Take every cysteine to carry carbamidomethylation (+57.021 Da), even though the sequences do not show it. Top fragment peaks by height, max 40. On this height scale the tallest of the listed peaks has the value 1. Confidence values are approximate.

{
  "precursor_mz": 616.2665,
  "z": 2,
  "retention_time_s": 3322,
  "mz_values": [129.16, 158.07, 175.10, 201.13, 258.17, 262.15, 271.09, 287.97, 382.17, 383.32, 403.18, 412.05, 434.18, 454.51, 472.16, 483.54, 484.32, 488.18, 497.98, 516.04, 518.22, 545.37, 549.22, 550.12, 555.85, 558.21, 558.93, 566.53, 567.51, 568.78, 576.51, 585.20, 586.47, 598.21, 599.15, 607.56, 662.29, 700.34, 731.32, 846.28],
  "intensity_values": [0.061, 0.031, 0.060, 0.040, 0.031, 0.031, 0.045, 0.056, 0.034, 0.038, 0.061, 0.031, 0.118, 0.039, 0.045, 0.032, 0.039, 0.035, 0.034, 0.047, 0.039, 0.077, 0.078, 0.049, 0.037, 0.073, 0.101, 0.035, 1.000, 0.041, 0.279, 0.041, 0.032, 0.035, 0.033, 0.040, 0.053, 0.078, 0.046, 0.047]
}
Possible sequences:
1. MRDS[Phospho]LDTTGR, confident
Chemical formula: C44H79N16O21PS | Precursor error: +9.8 ppm | Share of listed intensity explained: 55% | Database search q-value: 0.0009 | Protein match: GTPase-activating protein BEM2/IPL2 (BEM2, P39960) | Residues: 1043-1052 | Protein's organism: Saccharomyces cerevisiae | Residues whose order the peaks leave open: M1-D3, T7-G9
Peak labels:
ion	m/z
y1-NH3	158.07
y1	175.10
b2-NH3	271.09
b3	403.18
y4	434.18
b4-H3PO4	472.16
y5	549.22
prec-H3PO4(2+)	567.51
b5-H3PO4	585.20
y6	662.29
b6-H3PO4	700.34
y7-H3PO4	731.32
y8-H3PO4	846.28

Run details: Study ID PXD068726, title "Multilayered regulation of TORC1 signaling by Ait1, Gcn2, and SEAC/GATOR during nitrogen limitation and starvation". The sample was prepared from Saccharomyces cerevisiae. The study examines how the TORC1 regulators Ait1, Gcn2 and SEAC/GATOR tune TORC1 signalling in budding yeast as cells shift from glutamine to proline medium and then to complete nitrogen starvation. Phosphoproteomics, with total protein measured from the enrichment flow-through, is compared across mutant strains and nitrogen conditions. The digest was prepared with trypsin. The instrument used was Orbitrap Fusion Lumos. Fragments were measured at unit resolution, so match them within 0.5 m/z.